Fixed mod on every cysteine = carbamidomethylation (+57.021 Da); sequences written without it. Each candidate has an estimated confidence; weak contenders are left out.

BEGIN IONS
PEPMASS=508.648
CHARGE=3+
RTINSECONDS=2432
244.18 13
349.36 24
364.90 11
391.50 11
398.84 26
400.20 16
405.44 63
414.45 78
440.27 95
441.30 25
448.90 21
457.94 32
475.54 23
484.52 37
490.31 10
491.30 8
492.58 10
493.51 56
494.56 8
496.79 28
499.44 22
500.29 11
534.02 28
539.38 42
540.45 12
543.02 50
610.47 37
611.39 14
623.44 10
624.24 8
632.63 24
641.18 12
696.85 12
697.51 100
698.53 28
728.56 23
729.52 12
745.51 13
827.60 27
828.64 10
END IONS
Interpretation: LFRLPTVSAVPVPK, probability 99%
Formula: C73H122N18O17; Explained intensity: 81%; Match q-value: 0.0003; From protein: UPF0340 protein YwlG (ywlG, P39157); Species: Bacillus subtilis; Precursor neutral mass: 1522.922 Da; Order not shown by the fragments: L1-F2, R3-T6, P11-V12, P13-K14
Explained peaks:
y7+: 697.51
y4+: 440.27
b7++: 414.45
b7-H2O++: 405.44
b9++: 493.51
b10++: 543.02
y5+: 539.38
b9-H2O++: 484.52
y6+: 610.47
b8++: 457.94
b10-H2O++: 534.02
y7+ 13C: 698.53
b7+: 827.60
y8++: 398.84
y4+ 13C: 441.30
y12++: 632.63
y7++: 349.36
b6+: 728.56
y6+ 13C: 611.39
y2+: 244.18
y5+ 13C: 540.45
b6+ 13C: 729.52
b12++: 641.18
b6++: 364.90
b7+ 13C: 828.64

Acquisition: The sample was sourced from Bacillus subtilis subsp. subtilis str. 168. The sample: strain: 168 trp+; material: cells (intracellular proteins); extract: Lys-C digest; method: LTQ Orbitrap Elite, CID. MS2 fragmentation method: CID. Fragment masses are of low resolution, good to about 0.5 m/z.